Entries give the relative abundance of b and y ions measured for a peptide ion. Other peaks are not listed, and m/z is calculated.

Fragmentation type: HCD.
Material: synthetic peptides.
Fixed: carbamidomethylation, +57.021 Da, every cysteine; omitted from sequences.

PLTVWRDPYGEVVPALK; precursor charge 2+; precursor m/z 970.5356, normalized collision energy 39
picco 147.113: 35.0 "y1"
picco 211.144: 29.0 "b2"
picco 260.197: 50.0 "y2"
picco 312.192: 20.0 "b3"
picco 331.234: 17.0 "y3"
picco 411.260: 8.0 "b4"
picco 428.287: 82.0 "y4"
picco 527.355: 3.0 "y5"
picco 593.306: 5.0 "b10++"
picco 597.340: 5.0 "b5"
picco 657.828: 26.0 "b11++"
picco 753.441: 12.0 "b6"
picco 868.468: 57.0 "b7"
picco 1185.605: 13.0 "b10"
picco 1314.648: 100.0 "b11"
picco 1413.716: 32.0 "b12"
picco 1512.785: 14.0 "b13"
picco 1680.874: 3.0 "b15"

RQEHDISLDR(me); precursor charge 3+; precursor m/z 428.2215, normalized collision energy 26
picco 189.135: 11.0 "y1"
picco 276.138: 25.0 "b4++"
picco 285.167: 2.0 "b2"
picco 304.162: 3.0 "y2"
picco 333.651: 100.0 "b5++"
picco 390.193: 11.0 "b6++"
picco 414.210: 14.0 "b3"
picco 417.246: 11.0 "y3"
picco 433.709: 7.0 "b7++"
picco 435.227: 4.0 "y7++"
picco 504.278: 63.0 "y4"
picco 547.765: 3.0 "b9++"
picco 551.268: 7.0 "b4"
picco 617.362: 26.0 "y5"
picco 666.295: 20.0 "b5"
picco 732.389: 21.0 "y6"

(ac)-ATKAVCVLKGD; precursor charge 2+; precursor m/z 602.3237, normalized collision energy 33
picco 134.045: 3.0 "y1"
picco 191.066: 9.0 "y2"
picco 215.103: 6.0 "b2"
picco 319.161: 100.0 "y3"
picco 337.171: 8.0 "b6++"
picco 343.198: 9.0 "b3"
picco 414.235: 38.0 "b4"
picco 432.245: 28.0 "y4"
picco 495.276: 19.0 "y9++"
picco 513.303: 25.0 "b5"
picco 531.314: 9.0 "y5"
picco 535.805: 10.0 "b10++"
picco 545.800: 13.0 "y10++"
picco 673.334: 27.0 "b6"
picco 691.344: 24.0 "y6"
picco 790.413: 21.0 "y7"
picco 861.450: 35.0 "y8"
picco 885.486: 14.0 "b8"
picco 989.545: 7.0 "y9"

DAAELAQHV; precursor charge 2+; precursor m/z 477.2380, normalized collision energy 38
picco 118.086: 4.0 "y1"
picco 187.071: 100.0 "b2"
picco 255.145: 99.0 "y2"
picco 258.108: 24.0 "b3"
picco 383.204: 9.0 "y3"
picco 387.151: 6.0 "b4"
picco 454.241: 25.0 "y4"
picco 567.325: 22.0 "y5"
picco 696.367: 9.0 "y6"
picco 767.405: 7.0 "y7"

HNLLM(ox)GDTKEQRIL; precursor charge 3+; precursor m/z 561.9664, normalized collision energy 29
picco 132.102: 6.0 "y1"
picco 239.642: 2.0 "b4++"
picco 245.186: 2.0 "y2"
picco 252.109: 39.0 "b2"
picco 313.160: 9.0 "b5++"
picco 365.193: 18.0 "b3"
picco 393.745: 20.0 "y6++"
picco 401.287: 7.0 "y3"
picco 444.269: 100.0 "y7++"
picco 449.708: 2.0 "b8++"
picco 478.277: 21.0 "b4"
picco 501.783: 2.0 "y8++"
picco 530.293: 5.0 "y9++"
picco 578.277: 6.0 "b10++"
picco 603.811: 12.0 "y10++"
picco 625.313: 6.0 "b5"
picco 658.388: 66.0 "y5"
picco 660.353: 19.0 "y11++"
picco 682.334: 2.0 "b6"
picco 716.895: 27.0 "y12++"
picco 720.357: 2.0 "b12++"
picco 773.917: 40.0 "y13++"
picco 786.483: 14.0 "y6"
picco 797.361: 30.0 "b7"
picco 887.531: 10.0 "y7"
picco 898.409: 5.0 "b8"
picco 1002.558: 3.0 "y8"
picco 1059.579: 10.0 "y9"
picco 1206.615: 3.0 "y10"
picco 1319.699: 2.0 "y11"

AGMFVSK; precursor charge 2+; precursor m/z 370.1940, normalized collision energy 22
picco 129.066: 24.0 "b2"
picco 147.113: 6.0 "y1"
picco 234.145: 27.0 "y2"
picco 260.106: 9.0 "b3"
picco 306.165: 21.0 "y5++"
picco 333.213: 22.0 "y3"
picco 334.675: 2.0 "y6++"
picco 480.282: 71.0 "y4"
picco 506.243: 1.0 "b5"
picco 611.322: 53.0 "y5"
picco 668.344: 100.0 "y6"

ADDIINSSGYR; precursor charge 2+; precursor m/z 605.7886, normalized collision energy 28
picco 175.119: 3.0 "y1"
picco 187.071: 10.0 "b2"
picco 302.098: 78.0 "b3"
picco 338.182: 1.0 "y2"
picco 395.204: 6.0 "y3"
picco 398.701: 2.0 "y7++"
picco 415.182: 38.0 "b4"
picco 455.243: 1.0 "y8++"
picco 482.236: 12.0 "y4"
picco 528.266: 7.0 "b5"
picco 569.268: 24.0 "y5"
picco 570.270: 5.0 "y10++"
picco 642.309: 1.0 "b6"
picco 683.311: 98.0 "y6"
picco 796.395: 100.0 "y7"
picco 909.479: 9.0 "y8"
picco 1024.506: 10.0 "y9"
picco 1139.533: 1.0 "y10"

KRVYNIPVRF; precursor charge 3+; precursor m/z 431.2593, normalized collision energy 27
picco 259.658: 17.0 "y4++"
picco 322.187: 1.0 "y2"
picco 331.193: 5.0 "b5++"
picco 387.735: 7.0 "b6++"
picco 421.256: 6.0 "y3"
picco 518.309: 100.0 "y4"
picco 547.335: 4.0 "b4"
picco 631.393: 3.0 "y5"
picco 661.378: 25.0 "b5"
picco 774.462: 4.0 "b6"

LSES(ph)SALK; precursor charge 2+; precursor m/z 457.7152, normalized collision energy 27
picco 147.113: 25.0 "y1"
picco 201.123: 34.0 "b2"
picco 260.197: 8.0 "y2"
picco 331.234: 4.0 "y3"
picco 401.173: 7.0 "y7++"
picco 418.266: 7.0 "y4"
picco 585.264: 10.0 "y5"
picco 714.307: 15.0 "y6"
picco 768.318: 3.0 "b7"
picco 801.339: 100.0 "y7"

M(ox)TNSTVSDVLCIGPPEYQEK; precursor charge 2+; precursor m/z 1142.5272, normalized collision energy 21
picco 249.090: 3.4 "b2"
picco 276.155: 3.4 "y2"
picco 363.133: 3.4 "b3"
picco 404.214: 3.4 "y3"
picco 450.165: 3.4 "b4"
picco 551.213: 3.4 "b5"
picco 567.277: 6.9 "y4"
picco 650.281: 6.9 "b6"
picco 737.313: 1.7 "b7"
picco 793.373: 3.4 "y6"
picco 852.340: 5.2 "b8"
picco 890.425: 50.0 "y7"
picco 947.447: 100.0 "y8"
picco 951.409: 10.3 "b9"
picco 1018.486: 3.4 "y18++"
picco 1060.531: 17.2 "y9"
picco 1064.493: 15.5 "b10"
picco 1220.562: 31.0 "y10"
picco 1224.524: 8.6 "b11"
picco 1333.646: 19.0 "y11"
picco 1337.608: 25.9 "b12"
picco 1394.629: 17.2 "b13"
picco 1432.714: 5.2 "y12"
picco 1547.741: 5.2 "y13"
picco 1634.773: 19.0 "y14"
picco 1733.841: 5.2 "y15"
picco 1834.889: 1.7 "y16"